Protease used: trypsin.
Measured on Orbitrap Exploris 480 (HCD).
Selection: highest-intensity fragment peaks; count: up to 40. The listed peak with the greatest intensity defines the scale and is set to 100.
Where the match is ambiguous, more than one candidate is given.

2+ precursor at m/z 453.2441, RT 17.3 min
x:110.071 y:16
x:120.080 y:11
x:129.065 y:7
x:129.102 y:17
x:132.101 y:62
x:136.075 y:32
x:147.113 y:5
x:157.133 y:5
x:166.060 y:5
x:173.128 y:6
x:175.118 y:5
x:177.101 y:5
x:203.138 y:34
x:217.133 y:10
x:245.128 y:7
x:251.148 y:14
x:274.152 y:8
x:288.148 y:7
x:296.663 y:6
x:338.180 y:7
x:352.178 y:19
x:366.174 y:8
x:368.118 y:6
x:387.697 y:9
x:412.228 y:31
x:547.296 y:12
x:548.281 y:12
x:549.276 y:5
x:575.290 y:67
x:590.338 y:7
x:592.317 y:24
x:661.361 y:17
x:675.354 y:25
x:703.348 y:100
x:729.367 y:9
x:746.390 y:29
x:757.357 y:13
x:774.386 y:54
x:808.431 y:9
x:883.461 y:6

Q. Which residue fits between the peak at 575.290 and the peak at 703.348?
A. For a gap of 128.058, the match is glutamine (Q), with residue mass 128.059.

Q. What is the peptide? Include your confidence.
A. RPSAYQAL
Est. probability: 0.95
Close rivals: n/a

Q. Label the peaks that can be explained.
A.
  132.101 y1
  203.138 y2
  412.228 b4
  575.290 b5
  288.148 b5++
  703.348 b6
  352.178 b6++
  774.386 b7
  387.697 b7++
  757.357 b7-NH3
  547.296 a5
  675.354 a6
  746.390 a7
  136.075 imm(Y)

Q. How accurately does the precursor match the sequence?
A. Error -3.3 ppm vs. calculated m/z 453.2456.

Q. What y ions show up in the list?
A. y1 and y2.